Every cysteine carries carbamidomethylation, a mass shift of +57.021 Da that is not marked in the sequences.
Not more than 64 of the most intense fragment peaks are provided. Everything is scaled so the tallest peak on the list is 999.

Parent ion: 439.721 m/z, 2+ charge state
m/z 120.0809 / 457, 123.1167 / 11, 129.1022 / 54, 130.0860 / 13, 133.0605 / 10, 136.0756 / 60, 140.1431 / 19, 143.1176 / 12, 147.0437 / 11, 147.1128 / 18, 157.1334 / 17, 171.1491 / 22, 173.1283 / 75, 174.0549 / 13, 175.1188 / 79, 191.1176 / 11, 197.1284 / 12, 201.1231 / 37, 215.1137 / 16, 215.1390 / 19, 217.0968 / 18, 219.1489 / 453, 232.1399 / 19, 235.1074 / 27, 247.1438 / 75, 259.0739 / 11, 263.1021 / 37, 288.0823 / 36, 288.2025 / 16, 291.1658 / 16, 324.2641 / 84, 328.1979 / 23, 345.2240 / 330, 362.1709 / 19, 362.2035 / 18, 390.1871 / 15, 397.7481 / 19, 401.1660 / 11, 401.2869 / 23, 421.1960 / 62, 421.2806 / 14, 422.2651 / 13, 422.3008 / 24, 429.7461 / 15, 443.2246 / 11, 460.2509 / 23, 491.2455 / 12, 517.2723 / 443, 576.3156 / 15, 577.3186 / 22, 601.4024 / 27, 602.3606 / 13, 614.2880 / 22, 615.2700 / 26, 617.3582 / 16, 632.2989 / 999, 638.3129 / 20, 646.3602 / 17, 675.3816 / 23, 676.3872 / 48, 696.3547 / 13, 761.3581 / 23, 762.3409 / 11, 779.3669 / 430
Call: VFDGDLGR
How sure: near certain
Formula: C38H59N11O13
Calculated monoisotopic mass: 877.4294 Da
Cleavages seen: 7 of 7
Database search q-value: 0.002
Protein: MARVEL domain-containing protein (CPAR2_807950, G8BB22)
Protein's organism: Candida parapsilosis
Precursor neutral mass: 877.427 Da
Cleavage: one end was not made by the enzyme
Interpreted peaks:
F immonium: 120.0809
y1: 175.1188
y2-NH3: 215.1137
a2: 219.1489
y2: 232.1399
internal FD-CO: 235.1074
b2: 247.1438
internal FD: 263.1021
internal DGD: 288.0823
y3-NH3: 328.1979
y3: 345.2240
b3: 362.1709
y7 2+: 390.1871
internal DGDL: 401.1660
y4-NH3: 443.2246
y4: 460.2509
y5: 517.2723
y6-H2O: 614.2880
y6-NH3: 615.2700
y6: 632.2989
y7-H2O: 761.3581
y7-NH3: 762.3409
y7: 779.3669

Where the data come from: Source organism: Lodderomyces parapsilosis CDC317. Recorded for this sample: strain: CDC 317 (ATCC MYA-4646); material: biofilm-derived extracellular vesicles; medium: RPMI 1640; time: 48 h biofilm; setting: biofilm in roller bottles, 37 °C. The enzyme used for digestion was trypsin. The peptides were measured on Q Exactive.